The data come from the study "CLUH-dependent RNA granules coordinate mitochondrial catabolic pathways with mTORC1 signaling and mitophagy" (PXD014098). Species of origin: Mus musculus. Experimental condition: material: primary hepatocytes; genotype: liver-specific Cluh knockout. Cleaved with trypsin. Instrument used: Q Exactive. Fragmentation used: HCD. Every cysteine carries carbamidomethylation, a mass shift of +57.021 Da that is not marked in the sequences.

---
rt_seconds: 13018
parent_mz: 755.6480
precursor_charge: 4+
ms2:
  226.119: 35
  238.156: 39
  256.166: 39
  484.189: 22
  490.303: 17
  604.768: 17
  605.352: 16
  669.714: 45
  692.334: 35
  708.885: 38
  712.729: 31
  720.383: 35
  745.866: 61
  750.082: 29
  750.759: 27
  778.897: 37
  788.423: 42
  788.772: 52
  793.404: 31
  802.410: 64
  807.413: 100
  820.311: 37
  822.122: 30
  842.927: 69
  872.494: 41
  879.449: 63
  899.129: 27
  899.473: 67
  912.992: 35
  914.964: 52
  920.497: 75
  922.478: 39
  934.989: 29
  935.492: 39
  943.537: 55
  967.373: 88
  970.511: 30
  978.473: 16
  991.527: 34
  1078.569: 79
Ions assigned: 605.352: y5 | 720.383: y6 | 807.413: y7 | 920.497: y8 | 991.527: y9 | 1078.569: y10 | 708.885: y14^2 | 256.166: b2 | 745.866: b15^2 | 802.410: b16^2 | 879.449: b18^2 | 914.964: b19^2 | 238.156: b2-18 | 935.492: b10-18 | 226.119: internal PGA
Rank 1: [Formyl]-KVADALANAAGHLDDLPGALSALSDLHAHK 0.30; anything else 0.70